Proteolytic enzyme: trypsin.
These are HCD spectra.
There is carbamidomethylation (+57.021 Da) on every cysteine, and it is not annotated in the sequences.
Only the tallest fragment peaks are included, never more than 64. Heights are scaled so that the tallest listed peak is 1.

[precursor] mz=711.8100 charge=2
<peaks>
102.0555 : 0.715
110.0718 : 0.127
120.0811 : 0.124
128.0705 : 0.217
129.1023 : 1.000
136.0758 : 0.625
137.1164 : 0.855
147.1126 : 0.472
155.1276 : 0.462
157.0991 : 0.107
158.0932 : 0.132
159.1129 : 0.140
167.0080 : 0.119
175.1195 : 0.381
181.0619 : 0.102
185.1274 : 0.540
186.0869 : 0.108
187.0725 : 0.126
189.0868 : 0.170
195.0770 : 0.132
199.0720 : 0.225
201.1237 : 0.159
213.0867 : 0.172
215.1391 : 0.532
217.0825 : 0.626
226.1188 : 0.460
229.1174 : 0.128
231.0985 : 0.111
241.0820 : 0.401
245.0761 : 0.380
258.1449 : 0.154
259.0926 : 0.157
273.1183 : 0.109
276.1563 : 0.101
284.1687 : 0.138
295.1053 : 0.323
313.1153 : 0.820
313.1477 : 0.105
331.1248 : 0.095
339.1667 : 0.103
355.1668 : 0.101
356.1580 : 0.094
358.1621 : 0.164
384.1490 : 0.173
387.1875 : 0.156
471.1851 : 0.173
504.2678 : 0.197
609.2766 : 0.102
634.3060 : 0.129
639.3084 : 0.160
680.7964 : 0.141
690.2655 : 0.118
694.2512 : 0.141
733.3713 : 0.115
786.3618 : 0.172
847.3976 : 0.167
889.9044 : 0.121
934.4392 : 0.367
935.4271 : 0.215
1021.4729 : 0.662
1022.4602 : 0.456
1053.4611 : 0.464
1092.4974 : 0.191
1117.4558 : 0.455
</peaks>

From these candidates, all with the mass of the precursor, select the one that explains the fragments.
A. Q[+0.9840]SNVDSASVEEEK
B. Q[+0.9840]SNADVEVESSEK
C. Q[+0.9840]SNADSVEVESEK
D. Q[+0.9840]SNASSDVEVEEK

Candidate D, Q[+0.9840]SNASSDVEVEEK.

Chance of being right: 98%
Interpreted peaks: a1 (102.06), y1-H2O (129.10), y1 (147.11), a2 (189.09), b2-H2O (199.07), b2 (217.08), y2-H2O (258.14), int(SNA) (273.12), y2 (276.16), b3-H2O (313.12), b3 (331.12), int(EVE) (358.16), b4-H2O (384.15), y3-H2O (387.19), b5-H2O (471.19), y4 (504.27), y7 (847.40), y8 (934.44), y9 (1021.47), y10 (1092.50)